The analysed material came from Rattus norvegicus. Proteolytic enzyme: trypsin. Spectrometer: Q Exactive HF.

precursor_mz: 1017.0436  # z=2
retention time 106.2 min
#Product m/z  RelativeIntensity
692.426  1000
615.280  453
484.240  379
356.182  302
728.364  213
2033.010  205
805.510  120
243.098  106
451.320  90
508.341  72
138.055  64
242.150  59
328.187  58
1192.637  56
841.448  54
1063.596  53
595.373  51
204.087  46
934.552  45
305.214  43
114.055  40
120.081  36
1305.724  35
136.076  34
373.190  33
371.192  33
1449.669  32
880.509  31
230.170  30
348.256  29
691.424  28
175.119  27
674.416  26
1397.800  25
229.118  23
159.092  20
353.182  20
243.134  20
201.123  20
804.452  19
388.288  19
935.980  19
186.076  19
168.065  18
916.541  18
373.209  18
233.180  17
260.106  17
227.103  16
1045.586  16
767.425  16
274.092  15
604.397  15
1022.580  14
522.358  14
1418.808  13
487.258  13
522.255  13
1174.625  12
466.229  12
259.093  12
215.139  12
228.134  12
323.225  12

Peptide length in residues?
Number of residues: 15.

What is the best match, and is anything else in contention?
  [Acetyl]-AELQMLLEEEIPSGK[TMTpro] 0.99

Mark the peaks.
451.32: y1
508.34: y2
595.37: y3
692.43: y4
805.51: y5
934.55: y6
1063.60: y7
1192.64: y8
1305.72: y9
1418.81: y10
114.06: b1
243.10: b2
356.18: b3
484.24: b4
615.28: b5
728.36: b6
841.45: b7
674.42: y4-H2O
916.54: y6-H2O
1045.59: y7-H2O
1174.63: y8-H2O
466.23: b4-H2O
328.19: a3
215.14: int(EL-CO)
242.15: int(LQ)
243.13: int(EL)
259.09: int(EE)
260.11: int(QM)
353.18: int(ELQ-H2O)
371.19: int(ELQ)
373.19: int(LQM)
487.26: int(MLLE)
305.21: intact tag

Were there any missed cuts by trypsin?
None.

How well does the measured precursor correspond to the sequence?
Referenced to the computed m/z of 1017.0434, the error is +0.2 ppm.

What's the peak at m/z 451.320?
m/z 451.320 is due to y1, that is, the last residue (K), charge 1+.

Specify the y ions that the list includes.
y1, y2, y3, y4, y5, y6, y7, y8, y9 and y10.